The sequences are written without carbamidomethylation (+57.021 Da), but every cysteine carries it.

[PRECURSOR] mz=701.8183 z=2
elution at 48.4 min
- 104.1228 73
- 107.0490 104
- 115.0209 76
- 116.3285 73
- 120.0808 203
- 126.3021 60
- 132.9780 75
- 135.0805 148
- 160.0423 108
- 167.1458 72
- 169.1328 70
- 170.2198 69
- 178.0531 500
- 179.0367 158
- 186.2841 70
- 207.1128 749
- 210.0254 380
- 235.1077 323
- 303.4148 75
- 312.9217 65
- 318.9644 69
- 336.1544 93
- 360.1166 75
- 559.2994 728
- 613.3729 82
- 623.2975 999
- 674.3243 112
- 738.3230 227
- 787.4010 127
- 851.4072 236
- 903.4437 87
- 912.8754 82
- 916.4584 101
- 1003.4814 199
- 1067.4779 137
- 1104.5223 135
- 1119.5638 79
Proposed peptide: SFTSELDPM(ox)FGR
Confidence: 90%
Molecular formula: C61H91N15O21S; Monoisotopic mass: 1401.6235 Da; Precursor error: -1.0 ppm; Share of listed intensity explained: 57%; Neutral mass: 1401.622 Da
Annotation:
  120.08 F immonium
  207.11 a2
  235.11 b2
  336.15 b3
  559.30 y5-CH4SO
  623.30 y5
  674.32 y6-CH4SO
  738.32 y6
  851.41 y7
  1003.48 y9-CH4SO
  1067.48 y9

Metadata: The proteins had been digested by trypsin. Mass spectrometer: Q Exactive. Fragmentation method: HCD.